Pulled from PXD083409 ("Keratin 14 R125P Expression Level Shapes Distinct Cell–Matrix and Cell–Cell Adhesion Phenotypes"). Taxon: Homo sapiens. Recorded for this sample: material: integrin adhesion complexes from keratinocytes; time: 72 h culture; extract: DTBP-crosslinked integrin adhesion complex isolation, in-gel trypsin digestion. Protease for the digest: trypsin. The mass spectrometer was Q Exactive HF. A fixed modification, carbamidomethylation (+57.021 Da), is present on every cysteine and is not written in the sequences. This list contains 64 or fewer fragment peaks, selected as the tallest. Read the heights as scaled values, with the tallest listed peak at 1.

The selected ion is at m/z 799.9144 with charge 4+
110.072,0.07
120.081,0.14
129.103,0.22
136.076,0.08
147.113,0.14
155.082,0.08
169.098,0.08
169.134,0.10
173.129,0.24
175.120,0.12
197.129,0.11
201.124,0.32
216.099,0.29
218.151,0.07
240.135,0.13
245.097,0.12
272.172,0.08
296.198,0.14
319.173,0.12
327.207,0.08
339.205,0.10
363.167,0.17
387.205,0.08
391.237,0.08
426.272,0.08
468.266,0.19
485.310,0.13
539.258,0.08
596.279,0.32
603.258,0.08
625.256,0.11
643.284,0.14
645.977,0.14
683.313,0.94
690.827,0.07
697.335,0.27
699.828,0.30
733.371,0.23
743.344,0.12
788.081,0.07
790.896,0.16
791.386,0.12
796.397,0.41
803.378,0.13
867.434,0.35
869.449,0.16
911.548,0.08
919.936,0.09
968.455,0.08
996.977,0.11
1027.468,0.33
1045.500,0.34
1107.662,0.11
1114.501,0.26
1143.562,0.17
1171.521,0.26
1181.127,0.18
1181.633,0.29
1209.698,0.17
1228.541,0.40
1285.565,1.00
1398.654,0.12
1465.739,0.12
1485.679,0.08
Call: VPAAFPTKVPVPGPGSGGN(+0.98)GPEREGPEEPGLAK, probability 85%
Calculated mass: 3195.6200 Da
Error: +2.6 ppm
Backbone bonds with an ion: 11 of 32
Protein: Protein FAM83H (FAM83H, Q6ZRV2)
Location: 632-664
Taxon: Homo sapiens
Residues the ladder does not order: V1-P2, F5-V9, P10-V11, G15-N19, G20-E28, P29-L31
Ions assigned: 147.11 y1, 218.15 y2, 485.31 y5, 1465.74 y14, 733.37 y14++, 919.94 y19++, 968.46 y20++, 645.98 y20+++, 996.98 y21++, 1045.50 y22++, 697.34 y22+++, 1143.56 y24++, 197.13 b2, 339.21 b4, 911.55 b9, 1107.66 b11, 129.10 y1-H2O, 201.12 y2-NH3, 468.27 b5-H2O, 169.13 a2, 240.14 int. PAA, 296.20 int. VPV, 327.21 int. PTK, 387.21 int. PAAF, 426.27 int. PTKV, 120.08 Imm-F